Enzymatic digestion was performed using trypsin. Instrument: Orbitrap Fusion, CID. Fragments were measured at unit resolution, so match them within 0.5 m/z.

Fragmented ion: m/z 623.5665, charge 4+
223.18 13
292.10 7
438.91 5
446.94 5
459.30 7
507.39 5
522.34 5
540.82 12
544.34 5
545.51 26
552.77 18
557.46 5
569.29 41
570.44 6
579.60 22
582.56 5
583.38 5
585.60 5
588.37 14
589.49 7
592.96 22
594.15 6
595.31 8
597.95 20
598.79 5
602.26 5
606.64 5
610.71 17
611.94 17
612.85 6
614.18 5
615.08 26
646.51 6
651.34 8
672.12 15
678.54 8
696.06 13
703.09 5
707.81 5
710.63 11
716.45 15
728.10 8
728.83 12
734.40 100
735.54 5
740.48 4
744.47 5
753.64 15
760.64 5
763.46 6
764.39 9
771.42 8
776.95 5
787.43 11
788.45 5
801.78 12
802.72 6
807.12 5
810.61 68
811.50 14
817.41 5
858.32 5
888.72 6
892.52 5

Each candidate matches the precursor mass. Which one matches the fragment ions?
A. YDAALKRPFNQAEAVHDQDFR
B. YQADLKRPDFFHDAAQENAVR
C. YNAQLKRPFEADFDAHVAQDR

Option B. Matched b and y ions stand at 8 for A, 21 for B and 8 for C.

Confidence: very strong
Peak labels: y4 (459.30); y5 (588.37); y6 (716.45); y7 (787.43); y12(2+) (703.09); y17(3+) (672.12); y19(3+) (734.40); b2 (292.10); b13(2+) (817.41); b13(3+) (545.51); b14(3+) (569.29); b15(3+) (592.96); y18(3+) or b18-H2O(3+) (710.63); y7 iso1 (788.45)